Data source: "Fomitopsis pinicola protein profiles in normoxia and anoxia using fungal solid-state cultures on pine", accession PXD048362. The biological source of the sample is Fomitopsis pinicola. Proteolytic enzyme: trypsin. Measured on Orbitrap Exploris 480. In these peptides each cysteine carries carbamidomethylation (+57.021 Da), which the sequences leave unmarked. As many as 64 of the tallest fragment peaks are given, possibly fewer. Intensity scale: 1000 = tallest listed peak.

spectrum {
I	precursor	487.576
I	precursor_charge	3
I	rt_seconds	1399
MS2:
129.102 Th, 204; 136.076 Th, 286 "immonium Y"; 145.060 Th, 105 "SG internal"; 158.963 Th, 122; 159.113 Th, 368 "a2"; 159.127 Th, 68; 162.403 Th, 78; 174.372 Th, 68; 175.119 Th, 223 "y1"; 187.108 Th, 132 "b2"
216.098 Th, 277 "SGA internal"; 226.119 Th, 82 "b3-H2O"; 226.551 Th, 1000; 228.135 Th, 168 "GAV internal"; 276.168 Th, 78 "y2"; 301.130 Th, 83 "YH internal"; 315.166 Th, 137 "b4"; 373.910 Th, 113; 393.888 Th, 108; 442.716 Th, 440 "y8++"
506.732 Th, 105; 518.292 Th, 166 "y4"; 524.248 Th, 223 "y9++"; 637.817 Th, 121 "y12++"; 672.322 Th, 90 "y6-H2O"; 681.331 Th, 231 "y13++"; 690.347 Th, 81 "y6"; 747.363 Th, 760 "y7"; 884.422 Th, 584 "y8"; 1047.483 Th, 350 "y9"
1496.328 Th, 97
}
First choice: VSGAVYHGGDELTR [0.99]
Modified residues: none
Molecular formula: C62H97N19O22
Matched intensity: 72%
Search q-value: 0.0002
Protein: sphinganine-1-phosphate aldolase (FOMPIDRAFT_1113557, S8EHW3)
Position in protein: 138-151